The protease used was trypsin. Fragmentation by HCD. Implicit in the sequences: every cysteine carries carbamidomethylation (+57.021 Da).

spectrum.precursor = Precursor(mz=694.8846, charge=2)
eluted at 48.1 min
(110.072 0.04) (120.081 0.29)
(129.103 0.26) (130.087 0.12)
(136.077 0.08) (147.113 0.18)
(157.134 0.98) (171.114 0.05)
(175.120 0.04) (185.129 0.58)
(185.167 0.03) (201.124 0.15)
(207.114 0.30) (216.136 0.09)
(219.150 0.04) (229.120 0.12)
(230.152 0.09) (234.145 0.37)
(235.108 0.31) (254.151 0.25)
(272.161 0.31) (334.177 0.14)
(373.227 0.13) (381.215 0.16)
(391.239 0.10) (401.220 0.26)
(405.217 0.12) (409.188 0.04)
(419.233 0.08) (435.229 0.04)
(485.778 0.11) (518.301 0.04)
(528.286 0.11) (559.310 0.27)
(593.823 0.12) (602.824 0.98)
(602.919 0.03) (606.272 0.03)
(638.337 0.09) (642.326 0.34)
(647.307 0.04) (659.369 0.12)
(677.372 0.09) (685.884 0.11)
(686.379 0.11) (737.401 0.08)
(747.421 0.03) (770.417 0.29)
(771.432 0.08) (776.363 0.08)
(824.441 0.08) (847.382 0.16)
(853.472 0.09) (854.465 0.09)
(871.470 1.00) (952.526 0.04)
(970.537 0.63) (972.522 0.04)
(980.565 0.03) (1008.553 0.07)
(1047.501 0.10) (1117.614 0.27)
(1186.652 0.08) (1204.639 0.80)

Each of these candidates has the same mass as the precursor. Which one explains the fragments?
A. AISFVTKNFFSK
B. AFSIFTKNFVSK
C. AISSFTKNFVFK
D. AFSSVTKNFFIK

Select A (AISFVTKNFFSK). How many b and y ions does each candidate match? 19 for A, 6 for B, 8 for C and 2 for D.

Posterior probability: 99%
Explained peaks: 147.113 is y1 +K, 234.145 is y2 +S, 381.215 is y3 +F, 528.286 is y4 +F, 642.326 is y5 +N, 770.417 is y6 +K, 871.470 is y7 +T, 970.537 is y8 +V, 485.778 is y8++, 1117.614 is y9 +F, 559.310 is y9++, 1204.639 is y10 +S, 602.824 is y10++, 659.369 is y11++ +I, 185.129 is b2 +AI, 272.161 is b3 +S, 419.233 is b4 +F, 518.301 is b5 +V, 1008.553 is b9, 129.103 is y1-H2O, 130.087 is y1-NH3, 216.136 is y2-H2O, 952.526 is y8-H2O, 593.823 is y10-H2O++, 254.151 is b3-H2O, 401.220 is b4-H2O, 157.134 is a2, 980.565 is a9, 685.884 is parent-H2O++, 686.379 is parent-NH3++, 201.124 is int(IS), 207.114 is int(SF-CO), 230.152 is int(TK), 235.108 is int(SF), 334.177 is int(SFV), 409.188 is int(NFF), 435.229 is int(SFVT), 120.081 is immonium F